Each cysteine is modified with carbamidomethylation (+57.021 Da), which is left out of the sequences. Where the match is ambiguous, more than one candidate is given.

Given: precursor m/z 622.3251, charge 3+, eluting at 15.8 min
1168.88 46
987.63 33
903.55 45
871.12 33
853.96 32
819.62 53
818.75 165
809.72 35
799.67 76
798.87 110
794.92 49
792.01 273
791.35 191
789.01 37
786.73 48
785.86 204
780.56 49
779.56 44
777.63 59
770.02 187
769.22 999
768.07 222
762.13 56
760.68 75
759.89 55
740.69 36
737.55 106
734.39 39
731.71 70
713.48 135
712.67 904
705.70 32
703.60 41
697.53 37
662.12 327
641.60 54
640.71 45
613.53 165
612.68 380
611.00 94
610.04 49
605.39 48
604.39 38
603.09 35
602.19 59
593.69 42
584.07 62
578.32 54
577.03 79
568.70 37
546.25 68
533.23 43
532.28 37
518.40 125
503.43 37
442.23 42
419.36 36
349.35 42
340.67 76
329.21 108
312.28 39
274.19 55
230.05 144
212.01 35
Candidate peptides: {"DNVLTVARPSDQKEHR": 0.99}
Molecular formula: C77H129N27O27; Theoretical neutral mass: 1863.9551 Da; Precursor error: -0.9 ppm; Explained intensity: 48%; Bond coverage: 8 of 15; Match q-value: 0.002; Protein match: Large ribosomal subunit protein uL6 (rplF, P46898); Residues: 48-63; Species: Bacillus subtilis; Observed mass: 1863.953 Da; Specificity: one end was not made by the enzyme; Stretches of unproven order: D1-N2, R8-D11, Q12-E14, H15-R16
Explained peaks: 769.22: y13++; 712.67: y12++; 612.68: y10++; 662.12: y11++; 818.75: y14++; 230.05: b2; 518.40: b10-H2O++; 329.21: b3; 577.03: y9++; 777.63: b14++; 442.23: b4; 697.53: y5

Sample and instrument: Organism: Bacillus subtilis subsp. subtilis str. 168. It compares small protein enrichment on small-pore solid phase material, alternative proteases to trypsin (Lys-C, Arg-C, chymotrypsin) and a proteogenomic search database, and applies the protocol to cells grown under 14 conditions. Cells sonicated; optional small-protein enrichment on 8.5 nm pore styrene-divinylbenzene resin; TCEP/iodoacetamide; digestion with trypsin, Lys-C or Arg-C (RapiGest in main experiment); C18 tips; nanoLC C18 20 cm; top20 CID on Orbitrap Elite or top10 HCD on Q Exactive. Conditions of this sample: strain: 168 trp+; material: cells (intracellular proteins); extract: Arg-C digest; method: LTQ Orbitrap Elite, CID. Digestion was done with trypsin. The peptide ions were fragmented by CID. The fragment scans are low resolution (about ±0.5 m/z).